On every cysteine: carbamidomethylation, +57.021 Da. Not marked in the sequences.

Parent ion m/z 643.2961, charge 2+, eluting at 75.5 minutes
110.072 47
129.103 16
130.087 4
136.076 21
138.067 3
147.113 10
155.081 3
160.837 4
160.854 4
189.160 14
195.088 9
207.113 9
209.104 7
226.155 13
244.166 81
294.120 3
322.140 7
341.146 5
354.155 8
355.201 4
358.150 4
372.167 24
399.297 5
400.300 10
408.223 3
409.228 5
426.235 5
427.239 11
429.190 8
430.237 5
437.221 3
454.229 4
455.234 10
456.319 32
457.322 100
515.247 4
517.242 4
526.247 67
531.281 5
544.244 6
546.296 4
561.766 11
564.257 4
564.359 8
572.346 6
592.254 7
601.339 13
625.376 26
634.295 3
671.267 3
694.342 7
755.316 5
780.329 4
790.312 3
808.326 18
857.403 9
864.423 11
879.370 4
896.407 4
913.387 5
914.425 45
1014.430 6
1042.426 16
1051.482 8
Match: YAHGYYTGEPK, probability 0.99
Chemical formula: C60H80N14O18 | Theoretical neutral mass: 1284.5775 Da | Cleavages seen: 9 of 10 | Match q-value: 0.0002 | Organism: Gallus gallus | Cleavage: one end was not made by the enzyme | Stretches of unproven order: T7-G8
Assigned peaks:
y2 244.166
y9++ 526.247
immonium H 110.072
y8 914.425
b3 372.167
immonium Y 136.076
b9 1042.426
y1-H2O 129.103
y2-H2O 226.155
y10++ 561.766
y1 147.113
y7 857.403
a2 207.113
internal HG 195.088
y9 1051.482
b3-H2O 354.155
b4 429.190
y6 694.342
b5 592.254
internal YTG 322.140
internal AH 209.104
a9 1014.430
y5 531.281
b6 755.316
b8 913.387
y3-H2O 355.201
internal HGY 358.150
y1-NH3 130.087
y8-H2O 896.407
a5 564.257
y9-H2O++ 517.242
precursor-H2O++ 634.295

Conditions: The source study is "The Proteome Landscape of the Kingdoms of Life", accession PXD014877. Conditions of this sample: organism: Gallus gallus; fraction: high-pH fraction 7. The protein sample was treated with trypsin for digestion. Spectra from Q Exactive, fragmentation method HCD.